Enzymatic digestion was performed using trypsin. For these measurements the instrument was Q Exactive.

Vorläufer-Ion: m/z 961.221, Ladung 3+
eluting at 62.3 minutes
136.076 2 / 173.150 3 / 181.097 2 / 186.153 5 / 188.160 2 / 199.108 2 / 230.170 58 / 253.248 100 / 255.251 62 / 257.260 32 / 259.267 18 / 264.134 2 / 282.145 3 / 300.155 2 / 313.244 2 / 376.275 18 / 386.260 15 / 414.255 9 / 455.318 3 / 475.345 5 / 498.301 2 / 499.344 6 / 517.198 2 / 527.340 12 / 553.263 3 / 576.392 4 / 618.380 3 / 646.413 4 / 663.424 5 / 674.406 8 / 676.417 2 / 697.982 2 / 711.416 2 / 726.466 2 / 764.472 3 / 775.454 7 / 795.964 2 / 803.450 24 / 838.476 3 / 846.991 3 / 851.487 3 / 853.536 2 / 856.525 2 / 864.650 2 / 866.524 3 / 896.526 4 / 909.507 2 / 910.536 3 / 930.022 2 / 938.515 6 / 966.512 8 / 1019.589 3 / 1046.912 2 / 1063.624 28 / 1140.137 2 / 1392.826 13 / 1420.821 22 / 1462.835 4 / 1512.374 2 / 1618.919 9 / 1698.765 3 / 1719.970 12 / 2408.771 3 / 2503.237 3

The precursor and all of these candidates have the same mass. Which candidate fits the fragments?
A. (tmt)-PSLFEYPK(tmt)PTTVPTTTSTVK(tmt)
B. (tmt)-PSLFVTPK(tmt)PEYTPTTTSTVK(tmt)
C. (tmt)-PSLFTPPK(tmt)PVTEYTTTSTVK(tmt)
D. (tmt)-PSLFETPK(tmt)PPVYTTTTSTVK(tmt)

The answer is A. Counting the matched b and y ions gives 14 for A, 9 for B, 9 for C and 9 for D.

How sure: 99%
Peak identities: 376.28 [y_1 +K(tmt)] | 475.35 [y_2 +V] | 576.39 [y_3 +T] | 663.42 [y_4 +S] | 764.47 [y_5 +T] | 1063.62 [y_8 +PTT] | 414.26 [b_2 +(tmt)-PS] | 527.34 [b_3 +L] | 674.41 [b_4 +F] | 803.45 [b_5 +E] | 966.51 [b_6 +Y] | 1420.82 [b_8 +PK(tmt)] | 1618.92 [b_10 +PT] | 1719.97 [b_11 +T] | 851.49 [b_11-H2O++] | 386.26 [a_2] | 499.34 [a_3] | 646.41 [a_4] | 775.45 [a_5] | 938.52 [a_6] | 1392.83 [a_8] | 282.15 [internal-PTT-H2O] | 300.16 [internal-PTT] | 553.26 [internal-LFEY] | 618.38 [internal-YPK(tmt)] | 853.54 [internal-PK(tmt)PTTV] | 136.08 [Imm-Y] | 230.17 [cleaved tag]